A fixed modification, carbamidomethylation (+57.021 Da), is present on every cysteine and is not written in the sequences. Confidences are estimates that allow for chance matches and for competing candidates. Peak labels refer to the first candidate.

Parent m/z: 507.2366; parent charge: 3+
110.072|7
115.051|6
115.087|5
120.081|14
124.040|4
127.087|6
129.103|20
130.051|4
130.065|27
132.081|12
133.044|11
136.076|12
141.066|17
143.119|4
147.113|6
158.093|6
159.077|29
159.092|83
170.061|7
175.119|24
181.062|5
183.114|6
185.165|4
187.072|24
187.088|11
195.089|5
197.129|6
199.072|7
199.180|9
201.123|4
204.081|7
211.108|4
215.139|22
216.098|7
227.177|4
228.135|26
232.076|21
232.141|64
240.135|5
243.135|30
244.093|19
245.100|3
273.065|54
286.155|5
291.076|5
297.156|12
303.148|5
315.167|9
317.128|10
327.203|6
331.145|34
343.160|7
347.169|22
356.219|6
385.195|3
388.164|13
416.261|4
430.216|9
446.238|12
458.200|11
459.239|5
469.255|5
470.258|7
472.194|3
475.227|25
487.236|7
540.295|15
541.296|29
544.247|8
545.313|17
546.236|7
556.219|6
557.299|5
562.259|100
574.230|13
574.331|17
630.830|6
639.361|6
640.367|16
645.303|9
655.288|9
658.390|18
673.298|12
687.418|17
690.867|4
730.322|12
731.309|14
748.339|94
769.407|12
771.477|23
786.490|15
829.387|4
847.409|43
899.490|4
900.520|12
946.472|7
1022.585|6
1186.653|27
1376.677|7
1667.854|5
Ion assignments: 175.119 (y1+ +R), 232.141 (y2+ +G), 347.169 (y3+ +D), 475.227 (y4+ +Q), 562.259 (y5+ +S), 748.339 (y6+ +W), 847.409 (y7+ +V), 946.472 (y8+ +V), 187.072 (b2+ +GE), 244.093 (b3+ +G), 343.160 (b4+ +V), 574.230 (b6+ +CA), 673.298 (b7+ +V), 158.093 (y1-NH3+), 458.200 (y4-NH3+), 544.247 (y5-H2O+), 730.322 (y6-H2O+), 731.309 (y6-NH3+), 556.219 (b6-H2O+), 655.288 (b7-H2O+), 159.077 (a2+), 216.098 (a3+), 315.167 (a4+), 546.236 (a6+), 645.303 (a7+), 204.081 (int(CA-CO)), 232.076 (int(CA)), 286.155 (int(VW)), 317.128 (int(GVC)), 331.145 (int(VCA)), 388.164 (int(GVCA)), 430.216 (int(VCAV)), 133.044 (imm. C(cam)), 159.092 (imm. W), 245.100 (b3+ 13C)
Sequence: GEGVCAVVWSQDGR
How sure: 99%
Mods: only the fixed ones; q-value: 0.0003; Species: Sordaria macrospora; Residues the ladder does not order: G1-E2, C5-A6

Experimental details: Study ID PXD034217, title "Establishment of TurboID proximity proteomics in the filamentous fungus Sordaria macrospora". The sample originates from Sordaria macrospora. Recorded for this sample: material: mycelium; medium: Sordaria Westergaard's medium with 50 nM biotin and 40 mg/L arginine; time: 4 days growth; treatment: biotin boost 10 µM, 30 min; extract: biotin affinity purification (Strep-Tactin). enzyme=trypsin. The data come from Q Exactive HF. Note that fragments of known charge are reported as if singly charged.